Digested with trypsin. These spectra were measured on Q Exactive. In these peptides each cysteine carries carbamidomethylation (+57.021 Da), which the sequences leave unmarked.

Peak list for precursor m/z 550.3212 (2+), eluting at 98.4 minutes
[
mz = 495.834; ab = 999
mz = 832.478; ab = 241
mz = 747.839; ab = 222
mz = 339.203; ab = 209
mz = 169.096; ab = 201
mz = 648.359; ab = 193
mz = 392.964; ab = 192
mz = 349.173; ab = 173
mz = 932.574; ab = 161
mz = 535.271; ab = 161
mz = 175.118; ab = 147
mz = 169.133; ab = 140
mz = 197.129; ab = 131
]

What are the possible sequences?
APVALLSVSDK [0.99]

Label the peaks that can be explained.
y8 at 832.478, b4 at 339.203, b2 at 169.096, y6 at 648.359, y3 at 349.173, y5 at 535.271

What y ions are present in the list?
y3, y5, y6 and y8.

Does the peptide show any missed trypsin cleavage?
No site was missed.